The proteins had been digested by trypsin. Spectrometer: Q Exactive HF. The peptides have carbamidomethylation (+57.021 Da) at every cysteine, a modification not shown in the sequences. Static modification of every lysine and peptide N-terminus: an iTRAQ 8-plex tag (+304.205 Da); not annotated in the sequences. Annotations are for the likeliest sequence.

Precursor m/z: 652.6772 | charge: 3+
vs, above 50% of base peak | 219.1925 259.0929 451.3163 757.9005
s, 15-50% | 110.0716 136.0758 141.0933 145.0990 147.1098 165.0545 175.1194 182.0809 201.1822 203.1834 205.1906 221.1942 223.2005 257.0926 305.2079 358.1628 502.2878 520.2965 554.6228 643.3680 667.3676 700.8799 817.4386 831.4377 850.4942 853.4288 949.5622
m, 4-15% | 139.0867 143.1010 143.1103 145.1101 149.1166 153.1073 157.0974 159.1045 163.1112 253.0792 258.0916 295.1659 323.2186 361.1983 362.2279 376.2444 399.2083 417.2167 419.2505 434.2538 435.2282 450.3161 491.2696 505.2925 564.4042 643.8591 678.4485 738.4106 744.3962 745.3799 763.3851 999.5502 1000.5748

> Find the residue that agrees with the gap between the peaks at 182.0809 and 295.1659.
Measured gap 113.0850 versus residue mass 113.0841: a match to leucine or isoleucine (L/I).

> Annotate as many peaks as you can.
y1: 182.0809
y2: 295.1659
b1: 362.2279
b2: 419.2505
b3: 520.2965
b4: 667.3676
b5: 738.4106
b6: 853.4288
b7++: 643.3680
b8++: 700.8799
b9++: 757.9005
b10++: 831.4377
b3-H2O: 502.2878
Y immonium: 136.0758
intact tag: 305.2079

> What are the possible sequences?
1. GGTFADKDNFLY (99%)